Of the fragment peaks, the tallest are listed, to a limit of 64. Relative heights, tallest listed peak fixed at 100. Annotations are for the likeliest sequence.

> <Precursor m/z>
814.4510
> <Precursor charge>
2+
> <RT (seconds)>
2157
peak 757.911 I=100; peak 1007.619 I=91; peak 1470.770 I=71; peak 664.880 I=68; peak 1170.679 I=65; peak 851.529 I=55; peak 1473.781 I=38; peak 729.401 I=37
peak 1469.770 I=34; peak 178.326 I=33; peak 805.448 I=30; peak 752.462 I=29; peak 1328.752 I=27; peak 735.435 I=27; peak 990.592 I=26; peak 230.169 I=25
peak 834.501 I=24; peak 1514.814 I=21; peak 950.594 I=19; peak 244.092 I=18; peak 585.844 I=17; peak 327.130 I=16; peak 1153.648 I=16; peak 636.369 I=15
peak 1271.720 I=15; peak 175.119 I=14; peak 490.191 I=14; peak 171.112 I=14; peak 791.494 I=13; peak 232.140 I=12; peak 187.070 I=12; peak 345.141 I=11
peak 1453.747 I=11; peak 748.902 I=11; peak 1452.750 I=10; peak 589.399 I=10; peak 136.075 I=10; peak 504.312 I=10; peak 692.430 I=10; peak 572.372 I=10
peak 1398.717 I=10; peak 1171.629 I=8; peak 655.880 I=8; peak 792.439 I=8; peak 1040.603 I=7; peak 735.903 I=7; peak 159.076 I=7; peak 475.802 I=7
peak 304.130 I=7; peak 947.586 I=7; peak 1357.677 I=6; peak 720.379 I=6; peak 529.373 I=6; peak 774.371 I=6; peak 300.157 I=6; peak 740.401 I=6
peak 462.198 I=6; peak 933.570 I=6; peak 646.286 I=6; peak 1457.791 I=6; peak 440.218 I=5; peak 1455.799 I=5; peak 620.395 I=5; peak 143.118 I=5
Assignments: 175.119 -> y1, 232.140 -> y2, 589.399 -> y3, 752.462 -> y4, 851.529 -> y5, 950.594 -> y6, 475.802 -> y6++, 1007.619 -> y7, 504.312 -> y7++, 1170.679 -> y8, 585.844 -> y8++, 1271.720 -> y9, 636.369 -> y9++, 1328.752 -> y10, 664.880 -> y10++, 1457.791 -> y11, 729.401 -> y11++, 1514.814 -> y12, 757.911 -> y12++, 171.112 -> b2, 300.157 -> b3, 572.372 -> y3-NH3, 735.435 -> y4-NH3, 834.501 -> y5-NH3, 933.570 -> y6-NH3, 990.592 -> y7-NH3, 1153.648 -> y8-NH3, 655.880 -> y10-H2O++, 748.902 -> y12-H2O++, 440.218 -> b5-H2O, 143.118 -> a2, 805.448 -> precursor-H2O++, 159.076 -> GT internal, 187.070 -> GE internal, 244.092 -> GEG internal, 345.141 -> GEGT internal, 620.395 -> VYK(tmt) internal, 136.075 -> imm. Y, 230.169 -> intact tag
Matches:
1. IGEGTYGVVYK(tmt)GR (0.99)
Mods: a TMT 6/10/11-plex tag on K11; Calculated monoisotopic mass: 1626.8932 Da; Share of listed intensity explained: 72%; Bond coverage: 12 of 12; From protein: Cyclin-dependent kinase 1 (CDK1, P06493); Position in protein: 10-22; Protein's organism: Homo sapiens; Neutral mass: 1626.887 Da; Order not fixed by the main ion series: none

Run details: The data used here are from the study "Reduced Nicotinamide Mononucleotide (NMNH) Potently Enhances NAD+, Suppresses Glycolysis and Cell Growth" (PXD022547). Species sampled: Homo sapiens. Sample details: material: cultured cells. The protease used was trypsin. Instrument used: Orbitrap Fusion Lumos. Fragmentation used: HCD.